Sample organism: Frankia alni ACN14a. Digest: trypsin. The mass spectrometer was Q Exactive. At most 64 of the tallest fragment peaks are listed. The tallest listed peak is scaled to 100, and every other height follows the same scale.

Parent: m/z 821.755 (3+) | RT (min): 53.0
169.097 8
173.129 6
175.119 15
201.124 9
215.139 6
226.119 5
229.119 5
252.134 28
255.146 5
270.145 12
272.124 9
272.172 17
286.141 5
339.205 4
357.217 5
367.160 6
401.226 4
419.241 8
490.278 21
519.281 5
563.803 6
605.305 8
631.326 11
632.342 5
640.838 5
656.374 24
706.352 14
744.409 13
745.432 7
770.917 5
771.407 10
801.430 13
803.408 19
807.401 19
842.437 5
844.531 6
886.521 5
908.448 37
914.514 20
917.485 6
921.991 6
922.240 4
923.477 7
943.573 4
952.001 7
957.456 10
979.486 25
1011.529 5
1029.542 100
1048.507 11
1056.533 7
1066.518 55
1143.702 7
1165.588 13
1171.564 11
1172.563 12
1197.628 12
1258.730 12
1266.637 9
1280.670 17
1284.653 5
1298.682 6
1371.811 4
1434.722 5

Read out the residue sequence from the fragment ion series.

For the precursor at m/z 821.755 in charge state 3+, the neutral mass is 2462.243 Da.

y ions: C-terminus first, starting mass water plus a proton (19.018):
y1 175.119: +156.101 = R
y2 272.172: +97.053 = P
y3 419.241: +147.069 = F
y4 490.278: +71.037 = A
y5 605.305: +115.027 = D
y6 706.352: +101.047 = T
y7 807.401: +101.049 = T
y8 908.448: +101.047 = T
y9 979.486: +71.038 = A
y10 1066.518: +87.032 = S
y11 1165.588: +99.070 = V
y12 1266.637: +101.049 = T
y14 1434.722: +168.085 = a gap consistent with A + P
What remains between the final y ion and the whole peptide (MH+)? 1028.53 = an open gap

b fragments, read from the N-terminus, starting with one proton (1.007):
b? 631.326: +630.319 = an open gap
b? 744.409: +113.083 = L/I
b? 801.430: +57.021 = G
b? 914.514: +113.084 = L/I
b? 1029.542: +115.028 = D
b? 1197.628: +168.086 = a gap consistent with A + P
b? 1298.682: +101.054 = T

Putting the steps together: [630.319]LGLD[168.086]TVSATTTDAFPR. This is not a full sequence. Each L may be isoleucine.

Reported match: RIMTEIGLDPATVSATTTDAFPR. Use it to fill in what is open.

RIMTE weighs 630.316, for the gap of 630.319.
PA weighs 168.090, for the gap of 168.086.
Calculated mass 2462.248 Da; observed 2462.243 Da.

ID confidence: 99%
Marked peaks: 175.12 = y1, 272.17 = y2, 419.24 = y3, 490.28 = y4, 605.31 = y5, 706.35 = y6, 807.40 = y7, 908.45 = y8, 979.49 = y9, 1066.52 = y10, 1165.59 = y11, 1266.64 = y12, 1434.72 = y14, 631.33 = b5, 744.41 = b6, 801.43 = b7, 914.51 = b8, 1029.54 = b9, 563.80 = b10^2, 1197.63 = b11, 1298.68 = b12, 255.15 = y2-17, 1048.51 = y10-18, 1011.53 = b9-18, 1280.67 = b12-18, 640.84 = b12-18^2, 886.52 = a8, 169.10 = internal PA, 173.13 = internal TV-28, 201.12 = internal TV, 229.12 = internal LD, 252.13 = internal PAT-18, 270.15 = internal PAT, 286.14 = internal GLD